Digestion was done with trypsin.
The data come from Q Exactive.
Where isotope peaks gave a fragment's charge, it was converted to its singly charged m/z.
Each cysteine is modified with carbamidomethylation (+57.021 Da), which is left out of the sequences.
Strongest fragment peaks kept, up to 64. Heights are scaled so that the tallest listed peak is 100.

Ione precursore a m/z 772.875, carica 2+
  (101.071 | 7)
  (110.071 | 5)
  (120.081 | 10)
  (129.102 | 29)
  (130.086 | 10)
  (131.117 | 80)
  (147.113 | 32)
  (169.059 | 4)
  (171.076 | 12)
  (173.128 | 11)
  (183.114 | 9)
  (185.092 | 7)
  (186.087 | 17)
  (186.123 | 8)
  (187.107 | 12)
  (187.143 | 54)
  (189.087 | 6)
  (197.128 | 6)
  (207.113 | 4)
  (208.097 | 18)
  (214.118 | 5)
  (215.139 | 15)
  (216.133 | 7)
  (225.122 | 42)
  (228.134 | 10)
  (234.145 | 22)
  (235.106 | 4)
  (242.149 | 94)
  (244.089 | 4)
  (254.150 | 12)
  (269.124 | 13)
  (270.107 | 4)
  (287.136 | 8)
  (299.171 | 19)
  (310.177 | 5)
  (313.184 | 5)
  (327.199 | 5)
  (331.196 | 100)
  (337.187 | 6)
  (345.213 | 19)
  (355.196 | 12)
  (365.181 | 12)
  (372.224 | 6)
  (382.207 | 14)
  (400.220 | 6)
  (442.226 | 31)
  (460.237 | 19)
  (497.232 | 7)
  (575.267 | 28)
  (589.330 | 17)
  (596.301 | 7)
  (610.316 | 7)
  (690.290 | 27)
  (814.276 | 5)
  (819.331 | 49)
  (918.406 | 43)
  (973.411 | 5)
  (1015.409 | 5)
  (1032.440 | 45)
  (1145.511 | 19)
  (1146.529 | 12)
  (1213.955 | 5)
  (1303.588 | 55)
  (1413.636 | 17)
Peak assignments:
- 101.07: immonium Q
- 129.10: y1-H2O
- 130.09: y1-NH3
- 147.11: y1
- 185.09: internal PS
- 186.09: internal QG
- 186.12: internal NV-CO
- 187.14: internal TL-CO
- 197.13: internal TL-H2O
- 214.12: internal NV
- 215.14: internal TL
- 216.13: y2-H2O
- 225.12: b2-NH3
- 228.13: internal LN
- 234.15: y2
- 242.15: b2
- 269.12: internal QGT-H2O
- 287.14: internal QGT
- 299.17: b3
- 313.18: y3-H2O
- 327.20: internal LNV
- 331.20: y3
- 372.22: a4
- 382.21: b4-H2O
- 400.22: b4
- 442.23: y4-H2O
- 460.24: y4
- 575.27: y5
- 610.32: b6-NH3
- 690.29: y6
- 819.33: y7
- 918.41: y8
- 1015.41: y9-NH3
- 1032.44: y9
- 1145.51: y10
- 1303.59: y12
- 1413.64: y13-H2O
Assignment: IQGTLNVEDDEPSK
ID confidence: confident
Modifications: none | Share of listed intensity explained: 74% | Backbone bonds with an ion: 12 of 13 | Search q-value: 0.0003 | Measured neutral mass: 1543.735 Da